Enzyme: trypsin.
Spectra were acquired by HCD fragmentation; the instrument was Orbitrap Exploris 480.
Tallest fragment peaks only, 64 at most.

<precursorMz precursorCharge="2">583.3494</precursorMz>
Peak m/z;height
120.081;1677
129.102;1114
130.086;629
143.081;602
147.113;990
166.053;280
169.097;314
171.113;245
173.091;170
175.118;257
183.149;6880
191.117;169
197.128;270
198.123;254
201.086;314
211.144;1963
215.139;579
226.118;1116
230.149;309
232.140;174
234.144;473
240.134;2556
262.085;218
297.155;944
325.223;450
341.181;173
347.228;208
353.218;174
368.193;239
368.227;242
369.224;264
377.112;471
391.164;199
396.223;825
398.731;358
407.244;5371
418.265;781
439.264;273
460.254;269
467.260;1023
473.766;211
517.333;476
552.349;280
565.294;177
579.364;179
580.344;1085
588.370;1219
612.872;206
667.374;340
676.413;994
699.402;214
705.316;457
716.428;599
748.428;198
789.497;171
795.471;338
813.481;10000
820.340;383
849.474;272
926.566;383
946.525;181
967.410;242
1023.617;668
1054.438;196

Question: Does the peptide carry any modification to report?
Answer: Nope.

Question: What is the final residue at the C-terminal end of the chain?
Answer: That is lysine (K).

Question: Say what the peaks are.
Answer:
- 147.113: y1
- 234.144: y2
- 347.228: y3
- 418.265: y4
- 517.333: y5
- 588.370: y6
- 716.428: y7
- 813.481: y8
- 407.244: y8++
- 926.566: y9
- 1023.617: y10
- 143.081: b2
- 240.134: b3
- 353.218: b4
- 748.428: b8
- 129.102: y1-H2O
- 130.086: y1-NH3
- 699.402: y7-NH3
- 795.471: y8-H2O
- 398.731: y8-NH3++
- 325.223: a4
- 169.097: internal AP
- 171.113: internal AV
- 183.149: internal PI-CO
- 198.123: internal PQ-CO
- 211.144: internal PI
- 226.118: internal PQ
- 297.155: internal PQA
- 396.223: internal PQAV
- 467.260: internal PQAVA
- 580.344: internal PQAVAL

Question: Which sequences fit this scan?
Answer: AAPIPQAVALSK 99%

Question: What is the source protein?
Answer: 2-oxoglutarate dehydrogenase, mitochondrial (AXG93_4188s1010, A0A176WDE6), residues 69 to 80.

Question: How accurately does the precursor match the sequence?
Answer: The deviation from the calculated m/z of 583.3506 is -2.1 ppm.